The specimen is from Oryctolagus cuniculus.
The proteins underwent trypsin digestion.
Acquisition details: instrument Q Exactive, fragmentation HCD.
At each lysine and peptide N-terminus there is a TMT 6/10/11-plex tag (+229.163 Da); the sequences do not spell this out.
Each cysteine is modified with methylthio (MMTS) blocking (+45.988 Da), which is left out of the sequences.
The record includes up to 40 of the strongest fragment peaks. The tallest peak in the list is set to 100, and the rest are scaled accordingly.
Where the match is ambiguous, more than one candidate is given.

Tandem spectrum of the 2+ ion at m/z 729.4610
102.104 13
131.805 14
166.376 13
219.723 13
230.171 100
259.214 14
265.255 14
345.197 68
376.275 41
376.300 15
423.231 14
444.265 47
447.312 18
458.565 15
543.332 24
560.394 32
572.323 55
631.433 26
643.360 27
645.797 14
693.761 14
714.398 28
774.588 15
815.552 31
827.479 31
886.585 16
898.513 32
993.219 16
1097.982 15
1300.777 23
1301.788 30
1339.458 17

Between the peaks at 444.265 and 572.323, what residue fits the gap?
Gap of 128.058 observed, consistent with residue mass 128.059 for glutamine (Q).

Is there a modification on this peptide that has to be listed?
No, none to report.

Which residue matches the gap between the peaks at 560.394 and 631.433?
The gap amounts to 71.039; the matching residue is alanine (A) at residue mass 71.037.

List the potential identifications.
* DVQAALAIAK 0.99

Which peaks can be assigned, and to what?
whole tag = 230.171 | b_1 = 345.197 | y_1 = 376.275 | b_2 = 444.265 | y_2 = 447.312 | y_3 = 560.394 | b_3 = 572.323 | y_4 = 631.433 | b_4 = 643.360 | b_5 = 714.398 | y_6 = 815.552 | b_6 = 827.479 | y_7 = 886.585 | b_7 = 898.513

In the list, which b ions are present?
b1, b2, b3, b4, b5, b6 and b7.

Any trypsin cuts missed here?
None present.

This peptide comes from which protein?
3-hydroxyacyl-CoA dehydrogenase type-2 (HSD17B10, G1TES6), residues 169 to 178.

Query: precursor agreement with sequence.
With a calculated m/z of 729.4582, the error comes to +3.8 ppm.